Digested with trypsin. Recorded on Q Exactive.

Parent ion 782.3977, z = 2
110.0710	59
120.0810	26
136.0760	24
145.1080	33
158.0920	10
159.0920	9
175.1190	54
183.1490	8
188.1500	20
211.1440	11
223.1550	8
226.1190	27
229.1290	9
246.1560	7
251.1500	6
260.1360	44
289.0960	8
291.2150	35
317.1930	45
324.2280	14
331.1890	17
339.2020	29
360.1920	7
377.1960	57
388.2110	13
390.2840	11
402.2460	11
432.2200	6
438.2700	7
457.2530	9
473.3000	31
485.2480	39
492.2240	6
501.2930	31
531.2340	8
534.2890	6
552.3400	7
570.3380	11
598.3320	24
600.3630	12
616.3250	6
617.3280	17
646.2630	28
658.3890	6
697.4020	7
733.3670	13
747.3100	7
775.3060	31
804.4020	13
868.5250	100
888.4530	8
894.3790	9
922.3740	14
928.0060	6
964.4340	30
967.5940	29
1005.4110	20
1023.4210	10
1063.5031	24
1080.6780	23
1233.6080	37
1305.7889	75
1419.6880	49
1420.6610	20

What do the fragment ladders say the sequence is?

Charge 2+ and m/z 782.3977 put the neutral mass of the precursor at 1562.781 Da.

y ions read from the C-terminal end; the starting point is water plus a proton (19.018):
y1 175.1190: +156.1012 = R
y2 246.1560: +71.0370 = A
y3 377.1960: +131.0400 = M
y4 492.2240: +115.0280 = D
y? 733.3670: +241.1430 = a gap that could be L/I + Q
y? 804.4020: +71.0350 = A
y? 964.4340: +160.0320 = C(+57.02)
y? 1063.5031: +99.0691 = V
y? 1233.6080: +170.1049 = a gap that could be A + V, or G + L/I
Subtracting the last y ion from MH+: 330.18 = W with the terminal +144.10

b ladder, starting at 1.007 for a proton, read from the N-terminus:
b1 331.1890: +330.1817 = W with the terminal +144.10
b2 388.2110: +57.0220 = G
b3 501.2930: +113.0820 = L/I
b4 600.3630: +99.0700 = V
b? 888.4530: +288.0900 = a gap that could be C(+57.02) + Q

Between the cleavages of b 888.4530 and y 733.3670, by the precursor mass: 57.02 = G
Between the cleavages of b 888.4530 and y 492.2240, by the precursor mass: 184.12 = a gap that could be A + L/I

Combined: (+144.10)-WGLVC(+57.02)AG<184.12>DMAR. These steps give only the mass of each gap. I and L are not distinguished.

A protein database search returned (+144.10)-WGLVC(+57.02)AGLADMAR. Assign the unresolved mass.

LA accounts for the 184.12 gap (calc. 184.121).
Total: 1562.782 Da calculated, 1562.781 Da from the precursor.

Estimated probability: 99%
What each peak is: y1 = 175.1190 | y2 = 246.1560 | y3 = 377.1960 | y4 = 492.2240 | y7 = 733.3670 | y8 = 804.4020 | y9 = 964.4340 | y10 = 1063.5031 | y12 = 1233.6080 | b1 = 331.1890 | b2 = 388.2110 | b3 = 501.2930 | b4 = 600.3630 | b7 = 888.4530 | y1-NH3 = 158.0920 | y2-NH3 = 229.1290 | a3 = 473.3000 | C(+57.02)AG internal = 289.0960 | W immonium = 159.0920 | tag ion = 145.1080